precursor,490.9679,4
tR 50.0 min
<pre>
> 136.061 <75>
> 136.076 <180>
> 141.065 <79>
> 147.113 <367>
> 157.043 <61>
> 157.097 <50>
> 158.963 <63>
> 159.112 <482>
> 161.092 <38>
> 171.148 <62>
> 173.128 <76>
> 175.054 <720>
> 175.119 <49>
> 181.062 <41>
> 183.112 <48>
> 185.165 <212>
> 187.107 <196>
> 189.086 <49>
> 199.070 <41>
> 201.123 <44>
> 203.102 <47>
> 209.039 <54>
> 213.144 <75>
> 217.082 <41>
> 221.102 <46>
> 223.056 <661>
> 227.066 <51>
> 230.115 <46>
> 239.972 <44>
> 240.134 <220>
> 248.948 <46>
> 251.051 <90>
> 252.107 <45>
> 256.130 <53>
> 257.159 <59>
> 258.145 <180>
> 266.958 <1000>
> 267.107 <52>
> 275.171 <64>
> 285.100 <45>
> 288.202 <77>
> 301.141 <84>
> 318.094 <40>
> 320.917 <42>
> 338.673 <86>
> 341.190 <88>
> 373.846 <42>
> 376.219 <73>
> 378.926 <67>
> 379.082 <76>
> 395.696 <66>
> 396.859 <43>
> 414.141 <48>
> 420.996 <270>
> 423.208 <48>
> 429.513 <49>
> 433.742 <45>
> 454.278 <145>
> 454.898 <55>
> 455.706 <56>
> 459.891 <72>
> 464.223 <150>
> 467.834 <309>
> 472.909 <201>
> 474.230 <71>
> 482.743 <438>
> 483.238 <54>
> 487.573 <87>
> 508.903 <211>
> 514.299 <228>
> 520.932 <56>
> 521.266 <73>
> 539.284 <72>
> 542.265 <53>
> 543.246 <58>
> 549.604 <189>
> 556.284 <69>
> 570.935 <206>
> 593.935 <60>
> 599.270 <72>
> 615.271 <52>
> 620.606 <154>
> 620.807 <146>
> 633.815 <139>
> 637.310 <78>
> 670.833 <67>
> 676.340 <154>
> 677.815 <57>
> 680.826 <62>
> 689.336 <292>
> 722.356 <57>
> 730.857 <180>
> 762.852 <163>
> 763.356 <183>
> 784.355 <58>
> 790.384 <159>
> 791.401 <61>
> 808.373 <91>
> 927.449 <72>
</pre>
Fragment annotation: 136.076: Y immonium, 147.113: y1, 223.056: a2, 251.051: b2, 257.159: y2-H2O, 258.145: y2-NH3, 275.171: y2, 338.673: y5^2+, 376.219: y3, 395.696: y6^2+, 414.141: int(M[+15.9949]HE), 455.706: y7-NH3^2+, 459.891: y11^3+, 464.223: y7^2+, 508.903: y12^3+, 521.266: y4-H2O, 539.284: y4, 556.284: y9^2+, 570.935: y14^3+, 620.606: y15^3+, 620.807: y10^2+, 676.340: y5, 680.826: y11-NH3^2+, 689.336: y11^2+, 730.857: y12-CH4SO^2+, 762.852: y12^2+, 763.356: y12^2+ isotope, 790.384: y6, 927.449: y7
Suggested sequence: TC[+45.9877]SVM[+15.9949]HEALHNHYTQK (prob. 90%)
Neutral mass: 1959.842 Da

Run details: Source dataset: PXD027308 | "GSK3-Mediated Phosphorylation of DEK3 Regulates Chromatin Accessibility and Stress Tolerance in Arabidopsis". Sample from Arabidopsis thaliana. Recorded for this sample: material: seedling nuclei; time: 10 days old; genotype: DEK3 T313A-GFP (phospho-null); treatment: GFP immunoprecipitation; extract: anti-GFP pull-down of cross-linked nuclear extract. The protease here was trypsin. Instrument: Q Exactive (fragmentation by HCD).